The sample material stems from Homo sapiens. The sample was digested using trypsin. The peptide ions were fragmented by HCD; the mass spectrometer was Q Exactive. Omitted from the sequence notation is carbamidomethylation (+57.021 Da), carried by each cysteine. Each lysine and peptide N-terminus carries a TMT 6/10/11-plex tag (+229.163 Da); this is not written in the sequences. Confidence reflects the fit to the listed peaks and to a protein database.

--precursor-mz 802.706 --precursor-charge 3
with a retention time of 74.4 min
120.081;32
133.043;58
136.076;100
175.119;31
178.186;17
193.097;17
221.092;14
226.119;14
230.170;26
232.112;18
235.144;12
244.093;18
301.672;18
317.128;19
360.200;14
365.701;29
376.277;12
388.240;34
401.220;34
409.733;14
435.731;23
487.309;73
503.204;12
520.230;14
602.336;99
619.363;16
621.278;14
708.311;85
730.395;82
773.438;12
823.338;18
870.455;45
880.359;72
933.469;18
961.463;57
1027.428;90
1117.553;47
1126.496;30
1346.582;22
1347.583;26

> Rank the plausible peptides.
SAVDQACVGYVFGDSTCGQR
Confidence: 99%

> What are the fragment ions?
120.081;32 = Imm-F
133.043;58 = Imm-C(cam)
136.076;100 = Imm-Y
175.119;31 = y1
178.186;17 = n/a
193.097;17 = int(GY-CO)
221.092;14 = int(GY)
226.119;14 = n/a
230.170;26 = cleaved tag
232.112;18 = n/a
235.144;12 = n/a
244.093;18 = int(DQ)
301.672;18 = n/a
317.128;19 = int(CVG)
360.200;14 = y3
365.701;29 = n/a
376.277;12 = n/a
388.240;34 = b2
401.220;34 = n/a
409.733;14 = n/a
435.731;23 = n/a
487.309;73 = b3
503.204;12 = y4-NH3
520.230;14 = y4
602.336;99 = b4
619.363;16 = n/a
621.278;14 = y5
708.311;85 = y6
730.395;82 = b5
773.438;12 = n/a
823.338;18 = y7
870.455;45 = n/a
880.359;72 = y8
933.469;18 = a7
961.463;57 = b7
1027.428;90 = y9
1117.553;47 = b9
1126.496;30 = y10
1346.582;22 = y12
1347.583;26 = y12+i